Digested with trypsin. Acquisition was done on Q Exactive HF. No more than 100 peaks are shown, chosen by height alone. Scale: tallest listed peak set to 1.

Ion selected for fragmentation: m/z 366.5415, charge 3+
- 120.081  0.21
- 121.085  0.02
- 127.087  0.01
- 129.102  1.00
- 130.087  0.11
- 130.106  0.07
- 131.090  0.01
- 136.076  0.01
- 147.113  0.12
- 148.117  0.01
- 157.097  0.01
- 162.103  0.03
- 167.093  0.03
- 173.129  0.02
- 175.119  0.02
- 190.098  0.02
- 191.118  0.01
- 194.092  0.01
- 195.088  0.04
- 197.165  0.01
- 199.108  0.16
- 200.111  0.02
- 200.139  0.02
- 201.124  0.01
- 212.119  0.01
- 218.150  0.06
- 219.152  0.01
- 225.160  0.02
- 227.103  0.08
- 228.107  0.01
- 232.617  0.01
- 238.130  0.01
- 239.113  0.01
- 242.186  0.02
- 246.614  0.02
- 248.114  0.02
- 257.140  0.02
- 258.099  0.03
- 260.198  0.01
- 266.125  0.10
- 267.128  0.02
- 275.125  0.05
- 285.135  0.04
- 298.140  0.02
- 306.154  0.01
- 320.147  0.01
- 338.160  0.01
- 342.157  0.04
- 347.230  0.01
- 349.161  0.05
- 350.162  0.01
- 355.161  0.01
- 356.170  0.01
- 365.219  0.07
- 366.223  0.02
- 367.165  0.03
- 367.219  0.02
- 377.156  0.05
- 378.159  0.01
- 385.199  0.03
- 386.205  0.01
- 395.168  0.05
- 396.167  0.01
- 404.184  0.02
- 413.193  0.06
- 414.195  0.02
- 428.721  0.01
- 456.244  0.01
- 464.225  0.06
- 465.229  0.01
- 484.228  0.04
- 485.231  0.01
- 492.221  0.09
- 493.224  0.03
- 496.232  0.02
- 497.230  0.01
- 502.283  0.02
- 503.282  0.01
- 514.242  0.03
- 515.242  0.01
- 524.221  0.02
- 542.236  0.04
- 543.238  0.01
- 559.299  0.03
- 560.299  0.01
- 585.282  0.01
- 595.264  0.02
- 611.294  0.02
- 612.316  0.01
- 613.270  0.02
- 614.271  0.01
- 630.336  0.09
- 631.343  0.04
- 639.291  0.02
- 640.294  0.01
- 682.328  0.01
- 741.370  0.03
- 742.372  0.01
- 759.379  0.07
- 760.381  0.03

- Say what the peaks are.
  [(147.113, "y1 +K"), (218.150, "y2 +A"), (502.283, "y4 +HF"), (559.299, "y5 +G"), (630.336, "y6 +A"), (759.379, "y7 +E"), (428.721, "y8^2 +P"), (242.186, "b2 +LK"), (129.102, "y1-H2O"), (130.087, "y1-NH3"), (200.139, "y2-H2O"), (201.124, "y2-NH3"), (741.370, "y7-H2O"), (225.160, "b2-NH3"), (266.125, "AGH internal"), (298.140, "PEA internal"), (342.157, "GHF internal"), (355.161, "PEAG internal"), (356.170, "HFA internal"), (395.168, "EAGH internal"), (413.193, "AGHF internal"), (492.221, "PEAGH internal"), (639.291, "PEAGHF internal"), (120.081, "imm. F"), (121.085, "imm. F M+1"), (130.106, "y1-H2O M+1"), (131.090, "y1-NH3 M+1"), (148.117, "y1 M+1"), (219.152, "y2 M+1"), (267.128, "AGH internal M+1"), (396.167, "EAGH internal M+1"), (414.195, "AGHF internal M+1"), (493.224, "PEAGH internal M+1"), (503.282, "y4 M+1"), (560.299, "y5 M+1"), (631.343, "y6 M+1"), (640.294, "PEAGHF internal M+1"), (742.372, "y7-H2O M+1"), (760.381, "y7 M+1")]

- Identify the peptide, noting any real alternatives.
  1. LKPEAGHFAK	99%

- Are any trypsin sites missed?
  None.

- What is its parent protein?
  Large ribosomal subunit protein uL3 (rplC, B4F1I4, Proteus mirabilis), residues 61 to 70.